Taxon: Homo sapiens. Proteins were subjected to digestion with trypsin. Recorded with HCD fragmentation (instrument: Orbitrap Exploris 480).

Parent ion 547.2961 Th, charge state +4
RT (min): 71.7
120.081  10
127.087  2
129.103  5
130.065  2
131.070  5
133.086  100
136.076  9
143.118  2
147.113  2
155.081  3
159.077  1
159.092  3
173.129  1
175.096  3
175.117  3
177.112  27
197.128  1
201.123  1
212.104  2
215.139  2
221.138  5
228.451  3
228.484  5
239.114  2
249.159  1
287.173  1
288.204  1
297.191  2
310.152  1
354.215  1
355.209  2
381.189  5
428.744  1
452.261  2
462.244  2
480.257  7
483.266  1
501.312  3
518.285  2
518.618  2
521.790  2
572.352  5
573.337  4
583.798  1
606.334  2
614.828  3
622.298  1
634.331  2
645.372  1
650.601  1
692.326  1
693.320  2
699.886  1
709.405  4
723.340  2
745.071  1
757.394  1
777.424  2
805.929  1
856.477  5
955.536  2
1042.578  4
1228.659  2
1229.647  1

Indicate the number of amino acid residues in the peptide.
22 residues in total.

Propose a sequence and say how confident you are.
HTAAVPGPGGIWSVFHAGVIGR, 99%

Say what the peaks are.
120.081 [Imm-F], 159.092 [Imm-W], 175.117 [y1], 212.104 [internal GPG], 239.114 [b2], 310.152 [b3], 355.209 [y7^2+], 381.189 [b4], 428.744 [y8^2+], 452.261 [a5], 462.244 [b5-18], 480.257 [b5], 501.312 [y5], 518.285 [y15^3+], 518.618 [y15^3+ M+1], 521.790 [y10^2+], 572.352 [y6], 606.334 [a7], 614.828 [y11^2+], 634.331 [b7], 699.886 [y13^2+], 709.405 [y7], 856.477 [y8], 1042.578 [y10], 1228.659 [y11]

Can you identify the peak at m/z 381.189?
The ion at m/z 381.189 is b4, corresponding to the first 4 residues (HTAA), charge 1+.